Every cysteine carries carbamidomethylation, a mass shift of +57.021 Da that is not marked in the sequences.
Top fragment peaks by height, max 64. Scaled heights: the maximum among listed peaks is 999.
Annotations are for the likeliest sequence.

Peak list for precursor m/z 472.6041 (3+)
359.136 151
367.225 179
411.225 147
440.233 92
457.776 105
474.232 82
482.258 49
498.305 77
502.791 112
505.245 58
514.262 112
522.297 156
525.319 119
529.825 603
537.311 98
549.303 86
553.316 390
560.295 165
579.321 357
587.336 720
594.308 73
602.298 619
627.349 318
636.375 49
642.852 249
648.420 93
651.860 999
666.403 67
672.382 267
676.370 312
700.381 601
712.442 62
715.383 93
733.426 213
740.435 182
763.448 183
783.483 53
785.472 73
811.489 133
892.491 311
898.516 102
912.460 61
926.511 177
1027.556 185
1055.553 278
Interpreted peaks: {"y_3 +YTK": 411.225, "y_4 +A": 482.258, "y_5 +P": 579.321, "y_6 +P": 676.370, "y_9++ +LRI": 529.825, "y_10++ +D": 587.336, "y_11++ +E": 651.860, "b_5": 627.349, "b_6 +I": 740.435, "y_11-H2O++": 642.852, "a_6": 712.442, "internal-DLRI": 498.305, "internal-EDLR": 514.262}
Top candidate: LEDLRIPPAYTK
Match confidence: high
Modified residues: none; Elemental formula: C65H106N16O19; Calculated monoisotopic mass: 1414.7820 Da; Precursor error: +6.0 ppm; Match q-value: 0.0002; Order taken from the database: L4-R5, Y10-K12

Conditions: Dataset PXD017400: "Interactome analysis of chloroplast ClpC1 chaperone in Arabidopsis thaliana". The sample was obtained from Arabidopsis thaliana. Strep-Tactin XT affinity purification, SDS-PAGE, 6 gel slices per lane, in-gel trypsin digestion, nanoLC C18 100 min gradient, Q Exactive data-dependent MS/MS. Recorded for this sample: material: rosette leaf, StrepTactin affinity eluate. Protease for the digest: trypsin. The instrument in this experiment was Q Exactive.